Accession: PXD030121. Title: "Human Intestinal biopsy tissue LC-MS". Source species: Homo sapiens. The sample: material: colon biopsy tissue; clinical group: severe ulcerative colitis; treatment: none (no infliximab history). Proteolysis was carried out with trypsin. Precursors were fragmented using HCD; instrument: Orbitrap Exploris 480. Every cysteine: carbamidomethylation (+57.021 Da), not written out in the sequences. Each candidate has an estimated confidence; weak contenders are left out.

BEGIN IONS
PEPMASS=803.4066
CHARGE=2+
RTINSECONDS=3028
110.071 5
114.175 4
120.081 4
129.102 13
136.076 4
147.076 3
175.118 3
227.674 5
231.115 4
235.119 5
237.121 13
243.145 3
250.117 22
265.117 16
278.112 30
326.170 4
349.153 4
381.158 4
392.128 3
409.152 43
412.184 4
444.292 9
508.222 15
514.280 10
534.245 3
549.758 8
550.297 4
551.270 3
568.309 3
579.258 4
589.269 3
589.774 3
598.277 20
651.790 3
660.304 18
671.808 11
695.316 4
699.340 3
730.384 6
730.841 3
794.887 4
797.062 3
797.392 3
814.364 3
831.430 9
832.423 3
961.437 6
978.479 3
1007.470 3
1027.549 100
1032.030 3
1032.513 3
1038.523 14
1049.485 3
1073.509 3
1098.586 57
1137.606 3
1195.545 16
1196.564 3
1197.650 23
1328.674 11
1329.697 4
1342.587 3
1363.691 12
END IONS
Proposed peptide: NYMVAPVTGNDVGIR, probability 0.99
Modified residues: none; Calculated mass: 1604.7981 Da; Precursor mass error: +0.4 ppm; Backbone bonds with an ion: 8 of 14; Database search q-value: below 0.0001; Organism: Homo sapiens; Measured neutral mass: 1604.799 Da; Cleavage: one end was not made by the enzyme
Peak annotations:
136.08	immonium Y
175.12	y1
231.12	internal MV
250.12	a2
278.11	b2
381.16	a3
392.13	b3-NH3
409.15	b3
444.29	y4
508.22	b4
514.28	y10++
579.26	b5
730.38	y7
794.89	precursor-NH3++
831.43	y8
1027.55	y10
1098.59	y11
1197.65	y12